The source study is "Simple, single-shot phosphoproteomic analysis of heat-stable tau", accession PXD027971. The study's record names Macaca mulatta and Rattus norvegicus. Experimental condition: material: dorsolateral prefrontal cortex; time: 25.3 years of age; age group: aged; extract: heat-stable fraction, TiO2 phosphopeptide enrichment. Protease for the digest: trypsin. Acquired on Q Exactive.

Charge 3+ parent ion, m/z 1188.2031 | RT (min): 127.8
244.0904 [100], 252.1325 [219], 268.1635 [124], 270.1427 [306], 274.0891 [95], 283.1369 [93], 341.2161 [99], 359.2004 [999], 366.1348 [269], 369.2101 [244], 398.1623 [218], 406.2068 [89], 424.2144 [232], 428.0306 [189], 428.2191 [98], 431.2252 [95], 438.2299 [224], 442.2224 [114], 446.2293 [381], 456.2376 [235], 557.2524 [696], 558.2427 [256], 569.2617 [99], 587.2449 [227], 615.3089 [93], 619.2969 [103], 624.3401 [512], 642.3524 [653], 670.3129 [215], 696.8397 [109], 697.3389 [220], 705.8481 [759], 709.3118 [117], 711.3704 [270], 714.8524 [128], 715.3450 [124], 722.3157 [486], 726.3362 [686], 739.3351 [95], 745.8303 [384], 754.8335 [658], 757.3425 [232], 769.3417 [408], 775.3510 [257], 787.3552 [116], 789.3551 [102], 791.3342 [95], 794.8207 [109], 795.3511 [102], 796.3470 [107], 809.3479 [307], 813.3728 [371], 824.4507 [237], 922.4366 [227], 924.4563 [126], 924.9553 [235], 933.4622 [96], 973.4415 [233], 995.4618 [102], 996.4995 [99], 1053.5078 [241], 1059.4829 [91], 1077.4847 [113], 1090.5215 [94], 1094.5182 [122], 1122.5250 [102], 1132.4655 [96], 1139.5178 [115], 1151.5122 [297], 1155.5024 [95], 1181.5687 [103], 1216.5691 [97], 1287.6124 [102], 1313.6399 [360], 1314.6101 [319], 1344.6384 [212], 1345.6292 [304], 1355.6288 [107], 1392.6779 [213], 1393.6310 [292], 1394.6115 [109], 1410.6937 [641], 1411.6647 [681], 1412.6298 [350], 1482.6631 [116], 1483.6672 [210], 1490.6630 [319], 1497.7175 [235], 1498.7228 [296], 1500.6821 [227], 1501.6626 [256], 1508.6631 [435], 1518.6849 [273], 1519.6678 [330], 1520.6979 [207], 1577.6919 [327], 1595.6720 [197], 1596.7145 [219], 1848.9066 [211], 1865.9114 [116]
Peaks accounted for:
mz,ion
244.0904,int. QD
252.1325,int. PTA-H2O
268.1635,int. PGL
270.1427,int. PTA
283.1369,int. PGQ
359.2004,y3+
369.2101,int. PTAV
398.1623,int. PGQD
424.2144,b5-H2O+
428.2191,y4-H3PO4+
431.2252,int. PGLY
442.2224,b5+
456.2376,int. PTAVS
624.3401,y6-H3PO4+
705.8481,y14-H3PO4++
711.3704,y7-H3PO4+
722.3157,y6+
745.8303,y14-H2O++
754.8335,y14++
775.3510,b8-H3PO4+
789.3551,y15-H2O++
791.3342,y7-H2O+
809.3479,y7+
824.4507,y8-H3PO4+
922.4366,y8+
933.4622,y19-H3PO4++
973.4415,y19-H2O++
996.4995,y10-H3PO4+
1094.5182,y21-NH3++
1313.6399,y13-H3PO4+
1410.6937,y14-H3PO4+
1490.6630,y14-H2O+
1497.7175,y15-H3PO4+
1498.7228,y15-H3PO4+ M+1
1500.6821,b15-H3PO4+
1508.6631,y14+
1577.6919,y15-H2O+
1596.7145,y31-H3PO4++
1865.9114,y19-H3PO4+
Possible sequences:
  SSPGLYTS[Phospho]PGQDSLQPTAVSPPYGGDISPVS[Phospho]PSR as its M+1 isotope (possible)
  SSPGLYTS[Phospho]PGQDSLQPTAVSPPYGGDIS[Phospho]PVSPSR as its M+1 isotope (unlikely)
  SSPGLYT[Phospho]SPGQDSLQPTAVSPPYGGDISPVS[Phospho]PSR as its M+1 isotope (unlikely)
  SS[Phospho]PGLYTSPGQDSLQPTAVSPPYGGDISPVS[Phospho]PSR as its M+1 isotope (unlikely)
The fragments leave the site open.
Measured neutral mass: 3561.587 Da (M+1 peak)